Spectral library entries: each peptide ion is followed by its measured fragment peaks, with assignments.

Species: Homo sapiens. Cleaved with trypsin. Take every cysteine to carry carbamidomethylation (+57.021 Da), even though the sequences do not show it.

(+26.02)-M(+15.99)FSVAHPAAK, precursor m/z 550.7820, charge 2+
  <peak mz="120.066" i="10"/>
  <peak mz="120.081" i="100"/> = Imm-F
  <peak mz="129.102" i="10"/> = y1-H2O
  <peak mz="130.086" i="4"/> = y1-NH3
  <peak mz="133.087" i="2"/>
  <peak mz="136.076" i="20"/>
  <peak mz="143.118" i="3"/>
  <peak mz="146.063" i="9"/> = a1
  <peak mz="147.113" i="7"/> = y1
  <peak mz="159.113" i="4"/>
  <peak mz="171.077" i="2"/>
  <peak mz="173.128" i="3"/>
  <peak mz="174.058" i="5"/> = b1
  <peak mz="175.099" i="2"/>
  <peak mz="175.119" i="5"/>
  <peak mz="182.081" i="2"/>
  <peak mz="201.124" i="3"/> = y2-NH3
  <peak mz="207.112" i="5"/>
  <peak mz="209.103" i="2"/> = int AH
  <peak mz="211.144" i="2"/>
  <peak mz="216.098" i="3"/>
  <peak mz="217.098" i="4"/>
  <peak mz="218.150" i="4"/> = y2
  <peak mz="221.129" i="9"/>
  <peak mz="228.135" i="2"/>
  <peak mz="235.111" i="4"/>
  <peak mz="235.145" i="9"/>
  <peak mz="240.134" i="4"/> = int PAA
  <peak mz="244.094" i="3"/>
  <peak mz="249.124" i="7"/>
  <peak mz="258.145" i="3"/> = int SVA
  <peak mz="267.133" i="6"/>
  <peak mz="278.112" i="2"/>
  <peak mz="289.187" i="2"/> = y3
  <peak mz="311.174" i="2"/>
  <peak mz="315.129" i="2"/>
  <peak mz="316.164" i="2"/>
  <peak mz="321.126" i="6"/> = b2
  <peak mz="339.164" i="2"/>
  <peak mz="350.173" i="3"/>
  <peak mz="353.218" i="2"/>
  <peak mz="368.231" i="2"/> = y4-H2O
  <peak mz="377.190" i="4"/> = int AHPA
  <peak mz="381.216" i="5"/>
  <peak mz="386.240" i="32"/> = y4
  <peak mz="390.149" i="10"/> = b3-H2O
  <peak mz="395.203" i="3"/> = int SVAH
  <peak mz="407.155" i="5"/>
  <peak mz="438.199" i="3"/>
  <peak mz="489.215" i="3"/> = b4-H2O
  <peak mz="505.290" i="3"/>
  <peak mz="514.277" i="3"/>
  <peak mz="523.289" i="18"/>
  <peak mz="542.274" i="4"/> = parent-NH3(2+)
  <peak mz="578.267" i="2"/> = b5
  <peak mz="589.266" i="2"/>
  <peak mz="594.336" i="20"/> = y6
  <peak mz="617.259" i="2"/>
  <peak mz="634.302" i="3"/>
  <peak mz="693.403" i="14"/> = y7
  <peak mz="780.435" i="29"/> = y8
  <peak mz="858.500" i="2"/>
  <peak mz="927.506" i="18"/> = y9
  <peak mz="1002.552" i="2"/>
Confidence in the match: 90%

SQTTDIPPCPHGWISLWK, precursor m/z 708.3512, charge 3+
  <peak mz="120.081" i="13"/>
  <peak mz="129.103" i="8"/> = y1-H2O
  <peak mz="130.087" i="6"/> = y1-NH3
  <peak mz="136.076" i="5"/>
  <peak mz="141.102" i="2"/>
  <peak mz="147.113" i="9"/> = y1
  <peak mz="157.134" i="5"/>
  <peak mz="159.078" i="3"/>
  <peak mz="159.092" i="12"/> = Imm-W
  <peak mz="170.093" i="8"/>
  <peak mz="173.129" i="3"/> = int IS-CO
  <peak mz="175.120" i="4"/>
  <peak mz="181.061" i="6"/>
  <peak mz="183.149" i="4"/> = int IP-CO
  <peak mz="185.093" i="5"/>
  <peak mz="185.128" i="3"/>
  <peak mz="187.109" i="2"/>
  <peak mz="199.072" i="5"/> = b2-NH3
  <peak mz="199.181" i="3"/>
  <peak mz="201.124" i="5"/> = int IS
  <peak mz="211.146" i="3"/> = int IP
  <peak mz="216.098" i="20"/> = b2
  <peak mz="218.097" i="6"/>
  <peak mz="229.065" i="5"/>
  <peak mz="233.132" i="5"/>
  <peak mz="246.091" i="7"/>
  <peak mz="254.151" i="2"/>
  <peak mz="283.141" i="4"/>
  <peak mz="300.120" i="7"/> = b3-NH3
  <peak mz="317.147" i="5"/> = b3
  <peak mz="318.130" i="9"/> = int TTD
  <peak mz="333.192" i="7"/> = y2
  <peak mz="355.145" i="4"/> = int PPC
  <peak mz="440.217" i="2"/>
  <peak mz="507.732" i="4"/>
  <peak mz="513.784" i="5"/> = y8(2+)
  <peak mz="516.742" i="3"/>
  <peak mz="533.312" i="4"/> = y4
  <peak mz="564.270" i="4"/>
  <peak mz="613.359" i="2"/>
  <peak mz="699.397" i="4"/>
  <peak mz="701.332" i="6"/>
  <peak mz="718.351" i="7"/>
  <peak mz="796.389" i="2"/>
  <peak mz="814.396" i="5"/>
  <peak mz="831.428" i="4"/>
  <peak mz="883.463" i="8"/>
  <peak mz="940.976" i="2"/>
  <peak mz="1014.459" i="2"/>
  <peak mz="1028.537" i="6"/>
  <peak mz="1032.467" i="3"/>
  <peak mz="1033.487" i="3"/>
  <peak mz="1084.536" i="3"/>
  <peak mz="1099.567" i="7"/>
  <peak mz="1123.608" i="17"/> = y9
  <peak mz="1145.560" i="10"/>
  <peak mz="1155.662" i="5"/>
  <peak mz="1326.702" i="4"/>
  <peak mz="1380.671" i="12"/>
  <peak mz="1380.690" i="11"/> = y11
  <peak mz="1418.730" i="3"/>
  <peak mz="1441.703" i="2"/>
  <peak mz="1477.740" i="100"/> = y12
  <peak mz="1478.720" i="9"/>
Confidence in the match: 99%